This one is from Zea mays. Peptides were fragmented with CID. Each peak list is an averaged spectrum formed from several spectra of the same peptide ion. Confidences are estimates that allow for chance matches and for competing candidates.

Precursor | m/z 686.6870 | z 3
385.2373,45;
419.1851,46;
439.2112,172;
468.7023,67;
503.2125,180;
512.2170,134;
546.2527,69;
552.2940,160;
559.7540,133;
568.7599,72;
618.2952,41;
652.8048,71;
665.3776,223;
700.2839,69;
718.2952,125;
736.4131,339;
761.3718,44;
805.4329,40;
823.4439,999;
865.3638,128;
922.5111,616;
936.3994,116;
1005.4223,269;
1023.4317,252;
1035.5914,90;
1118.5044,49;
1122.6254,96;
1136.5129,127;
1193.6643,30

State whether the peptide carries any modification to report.
Yes, namely oxidation on M2.

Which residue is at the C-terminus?
Lysine (K).

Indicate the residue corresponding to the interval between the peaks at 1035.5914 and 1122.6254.
A residue mass of 87.0320, that of serine (S), matches the observed gap of 87.0340.

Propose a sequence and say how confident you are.
DM(ox)KPETFASLVSALLYEK, 0.99

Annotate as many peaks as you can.
439.2112 = y3 | 552.2940 = y4 | 665.3776 = y5 | 736.4131 = y6 | 823.4439 = y7 | 922.5111 = y8 | 1035.5914 = y9 | 1122.6254 = y10 | 1193.6643 = y11 | 718.2952 = b6 | 865.3638 = b7 | 936.3994 = b8 | 468.7023 = b8^2+ | 1023.4317 = b9 | 512.2170 = b9^2+ | 1136.5129 = b10 | 568.7599 = b10^2+ | 618.2952 = b11^2+ | 805.4329 = y7-H2O | 700.2839 = b6-H2O | 1005.4223 = b9-H2O | 503.2125 = b9-H2O^2+ | 1118.5044 = b10-H2O | 559.7540 = b10-H2O^2+ | 652.8048 = b12-H2O^2+ | 385.2373 = internal-SALL | 546.2527 = internal-PETFA

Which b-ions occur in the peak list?
b6, b7, b8, b9, b10 and b11.